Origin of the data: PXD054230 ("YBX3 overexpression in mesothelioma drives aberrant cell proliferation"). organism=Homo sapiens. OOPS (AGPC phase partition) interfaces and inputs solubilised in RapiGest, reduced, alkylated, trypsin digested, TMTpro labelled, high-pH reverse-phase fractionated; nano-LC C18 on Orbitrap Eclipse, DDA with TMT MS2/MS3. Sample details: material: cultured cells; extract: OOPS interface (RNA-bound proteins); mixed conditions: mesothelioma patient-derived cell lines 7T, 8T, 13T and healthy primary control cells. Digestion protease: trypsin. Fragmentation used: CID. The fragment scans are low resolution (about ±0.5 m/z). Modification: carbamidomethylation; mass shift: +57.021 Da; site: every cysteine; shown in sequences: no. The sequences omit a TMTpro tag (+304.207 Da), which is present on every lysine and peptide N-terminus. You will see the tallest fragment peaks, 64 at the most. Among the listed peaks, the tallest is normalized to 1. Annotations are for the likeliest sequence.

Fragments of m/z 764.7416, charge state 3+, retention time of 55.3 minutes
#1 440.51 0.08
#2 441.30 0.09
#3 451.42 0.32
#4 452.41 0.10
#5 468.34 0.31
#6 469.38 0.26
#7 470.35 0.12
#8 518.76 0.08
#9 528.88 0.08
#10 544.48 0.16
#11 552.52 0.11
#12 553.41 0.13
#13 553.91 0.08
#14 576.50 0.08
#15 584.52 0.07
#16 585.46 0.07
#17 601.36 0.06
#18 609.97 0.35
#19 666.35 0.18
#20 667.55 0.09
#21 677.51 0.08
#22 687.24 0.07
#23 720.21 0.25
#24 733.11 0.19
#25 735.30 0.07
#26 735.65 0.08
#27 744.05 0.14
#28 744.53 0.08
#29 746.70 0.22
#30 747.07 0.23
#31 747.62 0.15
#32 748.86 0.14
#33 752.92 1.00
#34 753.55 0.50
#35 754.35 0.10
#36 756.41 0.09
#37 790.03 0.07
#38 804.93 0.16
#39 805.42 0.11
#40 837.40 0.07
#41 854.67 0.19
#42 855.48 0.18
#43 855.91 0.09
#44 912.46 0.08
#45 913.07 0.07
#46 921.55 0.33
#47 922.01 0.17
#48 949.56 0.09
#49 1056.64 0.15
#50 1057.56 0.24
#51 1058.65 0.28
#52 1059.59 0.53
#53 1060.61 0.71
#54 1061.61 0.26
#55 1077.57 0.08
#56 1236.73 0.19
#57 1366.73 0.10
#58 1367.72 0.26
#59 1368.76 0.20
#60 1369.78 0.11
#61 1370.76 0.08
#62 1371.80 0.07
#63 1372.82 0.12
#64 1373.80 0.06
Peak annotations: 451.42 y1 +K, 552.52 y2 +T, 666.35 y3 +N, 753.55 y4 +S, 854.67 y5 +T, 1056.64 y7 +N[Deamidated]S, 528.88 y7++, 576.50 b3 +GLT, 677.51 b4 +T, 949.56 b7 +TGN, 518.76 b8++ +S, 1236.73 b10 +SL, 720.21 b12++ +N[Deamidated]S, 921.55 b16++, 735.65 y4-H2O, 553.41 b9-H2O++, 609.97 b10-H2O++, 452.41 y1 iso1
Candidate: GLTTTGNSSLN[Deamidated]STSNTK
Match probability: 80%
Close rivals: GLTTTGNSSLNSTSN[Deamidated]TK, 10%
Taxon: Homo sapiens; Neutral mass: 2291.203 Da